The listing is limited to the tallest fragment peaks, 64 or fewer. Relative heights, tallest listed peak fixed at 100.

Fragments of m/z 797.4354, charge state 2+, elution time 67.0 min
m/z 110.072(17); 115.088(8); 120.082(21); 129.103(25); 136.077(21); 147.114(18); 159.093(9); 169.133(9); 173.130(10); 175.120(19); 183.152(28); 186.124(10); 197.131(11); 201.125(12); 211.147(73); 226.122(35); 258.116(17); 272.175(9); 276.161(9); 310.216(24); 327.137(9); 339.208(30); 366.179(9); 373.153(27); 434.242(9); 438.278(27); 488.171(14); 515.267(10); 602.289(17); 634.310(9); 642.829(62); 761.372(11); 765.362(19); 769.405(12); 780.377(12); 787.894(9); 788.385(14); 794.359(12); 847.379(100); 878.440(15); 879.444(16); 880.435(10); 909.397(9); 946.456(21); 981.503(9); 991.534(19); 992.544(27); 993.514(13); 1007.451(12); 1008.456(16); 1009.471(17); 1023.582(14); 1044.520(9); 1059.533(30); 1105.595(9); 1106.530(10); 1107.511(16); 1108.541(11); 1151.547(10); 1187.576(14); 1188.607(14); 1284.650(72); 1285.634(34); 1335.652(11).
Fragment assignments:
147.114	y1
276.161	y2
847.379	y7
946.456	y8
1059.533	y9
1284.650	y11
642.829	y11^2+
211.147	b2
310.216	b3
129.103	y1-H2O
634.310	y11-NH3^2+
183.152	a2
339.208	internal PQL
438.278	internal VPQL
Ranking: {"LPVPQLVPETEDEK": "99%"}
Modified residues: none
Theoretical neutral mass: 1592.8298 Da
Protein match: Cytosolic acyl coenzyme A thioester hydrolase (ACOT7, O00154)
Residues: 342-355
Species: Homo sapiens
Precursor neutral mass: 1592.856 Da
Peptide ends: one end was not made by the enzyme

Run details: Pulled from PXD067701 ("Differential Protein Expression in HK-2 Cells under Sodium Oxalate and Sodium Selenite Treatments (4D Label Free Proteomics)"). This sample is of Homo sapiens origin. The sample: strain: HK-2; material: cells; treatment: sodium oxalate. The protease used was trypsin. The mass spectrometer used was Q Exactive, with HCD as the fragmentation method.